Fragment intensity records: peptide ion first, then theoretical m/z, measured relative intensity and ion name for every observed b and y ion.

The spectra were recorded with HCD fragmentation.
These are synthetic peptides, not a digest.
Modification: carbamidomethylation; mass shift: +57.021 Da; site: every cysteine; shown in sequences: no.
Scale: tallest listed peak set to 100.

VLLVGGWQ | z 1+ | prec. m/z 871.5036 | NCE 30
147.076[65] = y1+
213.160[100] = b2+
326.244[98] = b3+
333.156[50] = y2+
390.177[8] = y3+
425.312[12] = b4+
447.199[25] = y4+
539.355[13] = b6+
546.267[25] = y5+
659.351[13] = y6+
725.434[16] = b7+

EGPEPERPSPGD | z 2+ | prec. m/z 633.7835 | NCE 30
134.045[4] = y1+
187.071[5] = b2+
284.124[5] = b3+
288.119[33] = y3+
375.151[2] = y4+
413.167[7] = b4+
427.704[25] = y8++
472.204[6] = y5+
540.751[31] = y10++
569.262[6] = y11++
628.305[5] = y6+
757.348[4] = y7+
795.363[3] = b7+
854.400[100] = y8+
979.448[6] = b9+
983.443[5] = y9+
1080.496[3] = y10+

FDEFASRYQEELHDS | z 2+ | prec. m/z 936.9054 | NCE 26
263.103[4] = b2+
358.136[70] = y3+
392.145[8] = b3+
471.220[20] = y4+
539.214[3] = b4+
600.262[11] = y5+
610.251[2] = b5+
632.284[1] = y10++
637.278[2] = b10++
667.802[3] = y11++
701.799[11] = b11++
729.305[7] = y6+
741.336[8] = y12++
758.341[3] = b12++
805.858[41] = y13++
826.871[58] = b13++
853.384[7] = b7+
857.364[3] = y7+
863.371[4] = y14++
884.384[100] = b14++
1016.447[4] = b8+
1020.427[5] = y8+
1144.506[9] = b9+
1176.528[2] = y9+
1263.560[4] = y10+
1273.548[10] = b10+
1334.597[4] = y11+
1402.591[23] = b11+
1481.666[1] = y12+
1515.675[42] = b12+

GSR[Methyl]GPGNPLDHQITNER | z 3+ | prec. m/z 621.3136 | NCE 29
175.119[26] = y1+
315.178[7] = b3+
369.188[35] = b8++
449.230[84] = y7++
483.244[11] = b10++
506.744[37] = y8++
519.252[35] = y4+
551.773[48] = b11++
611.812[35] = y10++
615.802[51] = b12++
632.336[78] = y5+
640.316[100] = b7+
672.344[9] = b13++
760.395[77] = y6+
774.382[25] = y14++
844.411[22] = b16++
850.453[24] = b9+
897.454[41] = y7+
965.480[81] = b10+
1012.481[68] = y8+

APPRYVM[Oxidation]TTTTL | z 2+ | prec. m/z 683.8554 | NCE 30
132.102[12] = y1+
169.097[34] = b2+
233.150[100] = y2+
266.150[1] = b3+
334.197[16] = y3+
416.213[14] = b7++
422.251[5] = b4+
435.245[3] = y4+
466.737[20] = b8++
517.260[22] = b9++
567.784[5] = b10++
585.314[8] = b5+
618.308[3] = b11++
648.337[16] = y11++
684.383[31] = b6+
831.418[28] = b7+
932.466[20] = b8+
1033.514[39] = b9+
1134.561[36] = b10+
1198.614[23] = y10+
1235.609[6] = b11+

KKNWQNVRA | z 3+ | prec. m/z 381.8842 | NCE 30
129.102[22] = b2++
186.124[5] = b3++
246.156[14] = y2+
257.197[2] = b2+
279.163[15] = b4++
345.224[37] = y3+
371.240[2] = b3+
459.267[100] = y4+
508.275[18] = y8++
557.319[4] = b4+
587.326[20] = y5+
773.405[6] = y6+
887.448[7] = y7+

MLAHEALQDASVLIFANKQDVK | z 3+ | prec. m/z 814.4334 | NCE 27
147.113[26] = y1+
245.132[13] = b2+
246.181[61] = y2+
361.208[6] = y3+
453.228[18] = b4+
475.259[17] = y8++
489.267[7] = y4+
505.242[24] = b9++
531.801[15] = y9++
540.761[15] = b10++
582.270[28] = b5+
584.277[33] = b11++
588.343[27] = y10++
617.362[9] = y5+
633.811[8] = b12++
653.308[17] = b6+
690.353[16] = b13++
716.912[10] = y13++
731.405[30] = y6+
746.895[8] = b14++
766.392[18] = b7+
774.425[9] = y14++
802.442[50] = y7+
838.454[12] = y15++
894.450[18] = b8+
894.996[16] = y16++
930.515[39] = y17++
949.510[100] = y8+
995.036[47] = y18++
1009.477[16] = b9+
1062.594[67] = y9+
1063.566[51] = y19++
1080.514[16] = b10+
1098.560[54] = b20++
1099.084[79] = y20++
1148.094[6] = b21++
1167.546[26] = b11+
1175.678[54] = y10+
1266.615[22] = b12+
1274.747[6] = y11+
1379.699[28] = b13+
1492.783[6] = b14+
1547.843[5] = y14+

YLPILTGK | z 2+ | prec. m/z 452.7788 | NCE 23
277.155[30] = b2+
305.182[2] = y3+
314.705[71] = y6++
371.247[1] = y7++
418.266[3] = y4+
531.350[1] = y5+
628.403[100] = y6+
741.487[1] = y7+

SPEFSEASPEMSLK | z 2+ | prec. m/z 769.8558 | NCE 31
147.113[12] = y1+
185.092[52] = b2+
260.197[7] = y2+
314.135[77] = b3+
347.229[23] = y3+
461.203[18] = b4+
478.269[28] = y4+
548.235[6] = b5+
607.312[3] = y5+
677.278[6] = b6+
704.365[100] = y6+
726.340[13] = y13++
748.315[10] = b7+
791.397[37] = y7+
835.347[8] = b8+
862.434[43] = y8+
991.477[26] = y9+
1061.442[5] = b10+
1078.509[74] = y10+
1225.577[53] = y11+
1354.620[25] = y12+

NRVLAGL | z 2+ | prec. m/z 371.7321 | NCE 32
132.102[100] = y1+
189.123[72] = y2+
242.156[4] = b4++
260.160[4] = y3+
271.151[43] = b2+
370.220[46] = b3+
483.304[78] = b4+
554.341[61] = b5+
611.362[88] = b6+

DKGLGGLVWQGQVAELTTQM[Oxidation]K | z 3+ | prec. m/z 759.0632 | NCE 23
147.113[6] = y1+
244.129[6] = b2+
294.148[11] = y2+
369.197[2] = y6++
414.235[11] = b4+
422.207[9] = y3+
433.718[2] = y7++
463.758[6] = b9++
469.237[9] = y8++
471.256[2] = b5+
518.771[11] = y9++
523.254[28] = y4+
527.788[13] = b10++
528.278[11] = b6+
556.298[9] = b11++
611.311[13] = y11++
620.328[47] = b12++
624.302[53] = y5+
641.362[19] = b7+
669.862[53] = b13++
675.340[9] = y12++
705.380[23] = b14++
737.386[43] = y6+
740.430[53] = b8+
768.380[30] = y13++
769.902[26] = b15++
817.914[9] = y14++
826.444[17] = b16++
866.429[51] = y7+
876.968[11] = b17++
926.509[21] = b9+
937.466[100] = y8+
1016.530[4] = y19++
1036.534[36] = y9+
1054.568[17] = b10+
1111.589[6] = b11+
1164.593[2] = y10+
1221.614[17] = y11+
1239.648[13] = b12+
1338.716[6] = b13+